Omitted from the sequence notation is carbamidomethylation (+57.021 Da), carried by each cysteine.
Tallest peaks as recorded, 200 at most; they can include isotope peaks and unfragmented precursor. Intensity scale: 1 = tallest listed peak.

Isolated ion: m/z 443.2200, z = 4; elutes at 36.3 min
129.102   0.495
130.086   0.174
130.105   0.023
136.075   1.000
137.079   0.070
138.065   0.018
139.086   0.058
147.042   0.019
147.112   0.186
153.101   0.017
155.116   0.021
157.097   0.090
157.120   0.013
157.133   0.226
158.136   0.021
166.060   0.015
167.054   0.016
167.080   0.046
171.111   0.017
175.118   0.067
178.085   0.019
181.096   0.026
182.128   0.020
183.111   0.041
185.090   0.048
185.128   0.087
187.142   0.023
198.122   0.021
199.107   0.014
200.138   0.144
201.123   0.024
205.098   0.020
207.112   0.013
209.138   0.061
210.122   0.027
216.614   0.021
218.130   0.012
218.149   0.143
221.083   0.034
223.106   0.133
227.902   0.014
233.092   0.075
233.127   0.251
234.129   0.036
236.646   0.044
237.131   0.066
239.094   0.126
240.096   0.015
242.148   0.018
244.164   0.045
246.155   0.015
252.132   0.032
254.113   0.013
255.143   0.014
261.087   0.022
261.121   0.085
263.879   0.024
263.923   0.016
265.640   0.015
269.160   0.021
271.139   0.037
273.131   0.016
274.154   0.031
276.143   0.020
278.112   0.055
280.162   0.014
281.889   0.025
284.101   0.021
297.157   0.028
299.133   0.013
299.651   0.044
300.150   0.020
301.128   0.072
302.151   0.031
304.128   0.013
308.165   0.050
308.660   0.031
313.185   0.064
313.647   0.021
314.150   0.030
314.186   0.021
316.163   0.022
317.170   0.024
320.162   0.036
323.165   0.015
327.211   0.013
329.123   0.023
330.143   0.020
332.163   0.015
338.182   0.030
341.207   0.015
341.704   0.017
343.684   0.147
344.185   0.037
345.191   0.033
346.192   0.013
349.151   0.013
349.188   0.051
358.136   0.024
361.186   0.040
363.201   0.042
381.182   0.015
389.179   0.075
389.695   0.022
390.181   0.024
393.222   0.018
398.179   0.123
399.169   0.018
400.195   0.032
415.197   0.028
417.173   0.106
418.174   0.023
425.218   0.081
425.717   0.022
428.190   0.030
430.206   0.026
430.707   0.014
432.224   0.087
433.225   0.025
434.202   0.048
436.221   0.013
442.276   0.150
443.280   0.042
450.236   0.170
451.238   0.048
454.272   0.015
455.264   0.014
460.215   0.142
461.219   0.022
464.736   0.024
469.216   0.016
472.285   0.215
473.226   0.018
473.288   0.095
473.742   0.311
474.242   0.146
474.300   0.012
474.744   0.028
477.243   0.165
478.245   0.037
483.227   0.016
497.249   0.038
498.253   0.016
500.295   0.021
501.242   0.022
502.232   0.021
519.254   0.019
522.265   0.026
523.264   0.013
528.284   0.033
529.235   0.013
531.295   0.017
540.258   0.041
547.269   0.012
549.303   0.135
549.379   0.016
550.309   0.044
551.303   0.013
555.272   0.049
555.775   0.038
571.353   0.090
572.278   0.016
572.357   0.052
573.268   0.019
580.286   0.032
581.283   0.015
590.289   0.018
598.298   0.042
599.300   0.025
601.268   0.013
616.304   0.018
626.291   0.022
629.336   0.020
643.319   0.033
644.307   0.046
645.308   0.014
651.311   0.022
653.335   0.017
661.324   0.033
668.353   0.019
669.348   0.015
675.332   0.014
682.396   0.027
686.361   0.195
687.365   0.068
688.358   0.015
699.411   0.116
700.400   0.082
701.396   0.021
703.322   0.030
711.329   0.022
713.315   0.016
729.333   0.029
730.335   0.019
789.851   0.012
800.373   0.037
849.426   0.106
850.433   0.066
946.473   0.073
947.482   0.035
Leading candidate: AKYNPSYPYHVTMAK [0.99]
Theoretical neutral mass: 1768.8607 Da | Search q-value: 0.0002 | Measured neutral mass: 1768.851 Da | Order not shown by the fragments: A1-K2, P5-S6
Fragment ions:
129.102  y(1)-H2O
130.086  y(1)-NH3
130.105  y(1)-H2O M+1
136.075  immonium Y
137.079  immonium Y M+1
147.112  y(1)
157.097  int. PS-CO
167.080  int. PS-H2O
182.128  b(2)-H2O
183.111  b(2)-NH3
185.090  int. PS
200.138  b(2)
201.123  y(2)-NH3
205.098  int. TM-CO
209.138  int. HV-CO
216.614  y(4)-H2O++
218.149  y(2)
233.092  int. TM
233.127  int. YP-CO
234.129  int. YP-CO M+1
237.131  int. HV
261.121  int. YP
273.131  int. YH-CO
278.112  int. YN
299.133  int. NPS
301.128  int. YH
304.128  int. TMA
316.163  y(8)+++
332.163  y(3)-NH3
338.182  int. HVT
343.684  y(6)++
344.185  y(6)++ M+1
349.188  y(3)
363.201  b(3)
398.179  int. PYH
400.195  int. YHV
425.218  y(7)++
425.717  y(7)++ M+1
432.224  y(4)-H2O
433.225  y(4)-H2O M+1
450.236  y(4)
451.238  y(4) M+1
460.215  b(4)-NH3
461.219  b(4)-NH3 M+1
464.736  y(8)-H2O++
469.216  int. HVTM
473.742  y(8)++
474.242  y(8)++ M+1
474.744  y(8)++ M+2
477.243  b(4)
478.245  b(4) M+1
497.249  int. PYHV
498.253  int. PYHV M+1
501.242  int. YHVT
531.295  y(5)-H2O
549.303  y(5)
550.309  y(5) M+1
555.272  y(9)++
555.775  y(9)++ M+1
598.298  int. PYHVT
599.300  int. PYHVT M+1
643.319  b(6)-H2O
661.324  b(6)
668.353  y(6)-H2O
686.361  y(6)
687.365  y(6) M+1
729.333  int. PYHVTM
730.335  int. PYHVTM M+1
849.426  y(7)
850.433  y(7) M+1
946.473  y(8)
947.482  y(8) M+1
Probably co-isolated: ALQVPTVR, charge 2, m/z 442.27; its peaks: y(1) 175.118, b(2) 185.128, b(3) 313.185, y(4) 472.285, y(5) 571.353, y(6) 699.411

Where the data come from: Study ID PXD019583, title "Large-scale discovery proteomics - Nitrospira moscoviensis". Species: Nitrospira moscoviensis. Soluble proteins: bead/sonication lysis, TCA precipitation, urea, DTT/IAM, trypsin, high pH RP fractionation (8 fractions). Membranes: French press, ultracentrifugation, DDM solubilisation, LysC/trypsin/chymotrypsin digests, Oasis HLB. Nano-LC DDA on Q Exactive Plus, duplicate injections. Sample details: run type: fraction series; strain: M-1; genome: NZ_CP011801.1; material: cells; medium: NOB mineral salts medium with nitrite; setting: membrane bioreactor, steady state; extract: soluble protein fraction, high pH reversed-phase fractionated; fraction: high pH fraction 5. Proteins were digested with trypsin.